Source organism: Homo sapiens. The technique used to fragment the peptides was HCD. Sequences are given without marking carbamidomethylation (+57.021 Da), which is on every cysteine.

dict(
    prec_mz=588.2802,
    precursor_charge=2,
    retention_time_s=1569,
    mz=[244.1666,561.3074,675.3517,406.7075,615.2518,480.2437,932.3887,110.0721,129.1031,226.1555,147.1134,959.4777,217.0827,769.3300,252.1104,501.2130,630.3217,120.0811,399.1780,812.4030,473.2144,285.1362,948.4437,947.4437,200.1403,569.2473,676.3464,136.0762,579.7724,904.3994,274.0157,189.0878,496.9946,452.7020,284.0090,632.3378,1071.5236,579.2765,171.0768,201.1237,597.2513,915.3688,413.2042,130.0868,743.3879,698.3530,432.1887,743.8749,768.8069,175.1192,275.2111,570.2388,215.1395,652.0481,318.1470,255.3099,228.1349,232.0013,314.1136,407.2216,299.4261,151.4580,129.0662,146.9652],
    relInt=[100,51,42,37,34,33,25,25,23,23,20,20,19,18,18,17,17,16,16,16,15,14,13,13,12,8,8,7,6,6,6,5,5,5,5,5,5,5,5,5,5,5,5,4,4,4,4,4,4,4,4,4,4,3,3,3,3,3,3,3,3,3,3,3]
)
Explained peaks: 147.1134 y1 +K; 244.1666 y2 +P; 407.2216 y3 +Y; 561.3074 y5 +PG; 675.3517 y6 +N; 812.4030 y7 +H; 406.7075 y7 2+; 959.4777 y8 +F; 480.2437 y8 2+; 217.0827 b2 +TD; 501.2130 b4 +FH; 615.2518 b5 +N; 769.3300 b7 +PG; 932.3887 b8 +Y; 129.1031 y1-H2O; 130.0868 y1-NH3; 226.1555 y2-H2O; 597.2513 b5-H2O; 915.3688 b8-NH3; 189.0878 a2; 473.2144 a4; 904.3994 a8; 579.2765 prec-H2O 2+; 579.7724 prec-NH3 2+; 252.1104 int(HN); 285.1362 int(FH); 318.1470 int(PGY); 399.1780 int(FHN); 432.1887 int(NPGY); 110.0721 imm. H; 120.0811 imm. F; 136.0762 imm. Y
Peptide: TDFHNPGYPK (firm)
Modified residues: none | Chemical formula: C54H74N14O16 | Monoisotopic mass: 1174.5407 Da | Intensity explained: 79% | Protein: Protein FAM83D (FAM83D, Q9H4H8) | Taxon: Homo sapiens | Neutral mass: 1174.546 Da | Order not shown by the fragments: T1-D2, P6-G7